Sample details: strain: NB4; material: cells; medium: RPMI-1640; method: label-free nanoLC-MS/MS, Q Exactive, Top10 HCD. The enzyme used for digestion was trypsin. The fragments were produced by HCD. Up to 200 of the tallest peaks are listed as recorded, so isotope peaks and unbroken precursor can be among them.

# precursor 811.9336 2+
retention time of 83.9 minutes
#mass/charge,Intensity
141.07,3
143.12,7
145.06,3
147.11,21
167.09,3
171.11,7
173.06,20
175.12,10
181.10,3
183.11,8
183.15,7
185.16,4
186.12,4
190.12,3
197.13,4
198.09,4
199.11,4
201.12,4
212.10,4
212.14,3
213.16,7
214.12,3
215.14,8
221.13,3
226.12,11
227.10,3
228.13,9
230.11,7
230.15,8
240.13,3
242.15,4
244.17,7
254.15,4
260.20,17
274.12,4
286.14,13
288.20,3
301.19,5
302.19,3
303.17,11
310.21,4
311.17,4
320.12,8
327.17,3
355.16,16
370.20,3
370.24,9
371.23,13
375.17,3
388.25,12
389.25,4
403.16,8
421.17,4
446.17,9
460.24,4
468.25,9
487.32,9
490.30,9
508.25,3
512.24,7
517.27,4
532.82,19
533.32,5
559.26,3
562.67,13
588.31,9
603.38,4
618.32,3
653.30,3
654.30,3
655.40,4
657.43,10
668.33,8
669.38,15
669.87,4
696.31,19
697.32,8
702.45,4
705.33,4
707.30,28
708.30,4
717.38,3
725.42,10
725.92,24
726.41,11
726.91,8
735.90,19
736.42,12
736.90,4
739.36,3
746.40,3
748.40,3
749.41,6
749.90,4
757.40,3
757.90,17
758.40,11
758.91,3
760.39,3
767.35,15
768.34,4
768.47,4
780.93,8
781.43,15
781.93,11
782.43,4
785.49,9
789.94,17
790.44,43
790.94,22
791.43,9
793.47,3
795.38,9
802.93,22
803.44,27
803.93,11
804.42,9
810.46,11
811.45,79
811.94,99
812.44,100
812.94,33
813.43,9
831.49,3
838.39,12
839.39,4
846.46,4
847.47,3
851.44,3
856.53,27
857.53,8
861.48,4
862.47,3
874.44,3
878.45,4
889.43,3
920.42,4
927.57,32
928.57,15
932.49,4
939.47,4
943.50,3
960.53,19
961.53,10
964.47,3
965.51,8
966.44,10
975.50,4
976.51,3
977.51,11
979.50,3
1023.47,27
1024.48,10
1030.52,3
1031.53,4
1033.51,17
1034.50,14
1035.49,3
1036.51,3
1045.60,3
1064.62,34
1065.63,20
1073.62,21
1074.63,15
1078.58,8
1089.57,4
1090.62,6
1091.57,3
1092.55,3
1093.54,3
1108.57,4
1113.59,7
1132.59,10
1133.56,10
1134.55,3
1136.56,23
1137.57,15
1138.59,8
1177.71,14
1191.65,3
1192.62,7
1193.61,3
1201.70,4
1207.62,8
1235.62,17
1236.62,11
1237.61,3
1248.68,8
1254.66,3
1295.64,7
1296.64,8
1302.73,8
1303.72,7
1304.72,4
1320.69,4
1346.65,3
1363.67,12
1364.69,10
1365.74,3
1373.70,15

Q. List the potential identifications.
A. [+43.0058]-ELC[+57.0215]LHAAQGLVQLK - strong

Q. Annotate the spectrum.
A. {"143.12": "int(GL-28)", "145.06": "a1", "147.11": "y1", "171.11": "int(GL)", "173.06": "b1", "185.16": "int(LV-28)", "213.16": "int(LV)", "228.13": "int(VQ)", "242.15": "int(QL)", "260.20": "y2", "274.12": "int(LC[+57.0215])", "286.14": "b2", "370.24": "y3-18", "371.23": "y3-17", "388.25": "y3", "446.17": "b3", "487.32": "y4", "512.24": "b9^2", "532.82": "y10^2", "533.32": "y10^2 iso1", "559.26": "b4", "618.32": "b11^2", "657.43": "y6", "669.38": "y12^2", "669.87": "y12^2 iso1", "696.31": "b5", "697.32": "b5 iso1", "725.92": "y13^2", "726.41": "y13^2 iso1", "726.91": "y13^2 iso2", "739.36": "a6", "767.35": "b6", "768.34": "b6 iso1", "768.47": "y7-17", "785.49": "y7", "802.93": "precursor-18^2", "803.44": "precursor-17^2", "803.93": "precursor-17^2 iso1", "811.94": "precursor^2", "812.44": "precursor^2 iso1", "812.94": "precursor^2 iso2", "813.43": "precursor^2 iso3", "838.39": "b7", "856.53": "y8", "857.53": "y8 iso1", "927.57": "y9", "928.57": "y9 iso1", "966.44": "b8", "1023.47": "b9", "1024.48": "b9 iso1", "1064.62": "y10", "1065.63": "y10 iso1", "1136.56": "b10", "1137.57": "b10 iso1", "1177.71": "y11", "1207.62": "a11", "1235.62": "b11", "1236.62": "b11 iso1", "1237.61": "b11 iso2", "1320.69": "y12-17", "1346.65": "b12-17", "1363.67": "b12"}

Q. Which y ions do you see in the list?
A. y1, y2, y3, y4, y6, y7, y8, y9, y10, y11, y12 and y13.

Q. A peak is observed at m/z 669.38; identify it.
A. What appears at m/z 669.38 is y12^2, namely the last 12 residues (CLHAAQGLVQLK), charge 2+.

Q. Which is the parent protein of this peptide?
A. Polypeptide N-acetylgalactosaminyltransferase 3 (GALNT3, Q14435), residues 559 to 572.

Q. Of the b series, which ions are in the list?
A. b1, b2, b3, b4, b5, b6, b7, b8, b9, b10, b11 and b12.